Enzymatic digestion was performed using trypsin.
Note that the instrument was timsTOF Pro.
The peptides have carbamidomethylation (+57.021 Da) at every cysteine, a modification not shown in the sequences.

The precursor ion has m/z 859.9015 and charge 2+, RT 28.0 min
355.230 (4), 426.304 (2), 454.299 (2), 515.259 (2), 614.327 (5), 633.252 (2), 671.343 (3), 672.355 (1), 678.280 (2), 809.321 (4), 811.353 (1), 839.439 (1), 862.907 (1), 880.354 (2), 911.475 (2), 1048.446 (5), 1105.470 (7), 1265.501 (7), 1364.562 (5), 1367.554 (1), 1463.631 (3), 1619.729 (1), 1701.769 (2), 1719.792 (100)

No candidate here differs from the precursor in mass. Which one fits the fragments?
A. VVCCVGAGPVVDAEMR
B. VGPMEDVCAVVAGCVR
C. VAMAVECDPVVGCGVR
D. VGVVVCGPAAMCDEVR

D, which is VGVVVCGPAAMCDEVR. Matched b and y ion counts: 1 for A, 1 for B, 1 for C and 15 for D.

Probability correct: 0.99
Matched peaks:
678.280 → y5
809.321 → y6
880.354 → y7
1048.446 → y9
1105.470 → y10
1265.501 → y11
633.252 → y11^2
1364.562 → y12
1463.631 → y13
1619.729 → y15
355.230 → b4
454.299 → b5
614.327 → b6
671.343 → b7
839.439 → b9
426.304 → a5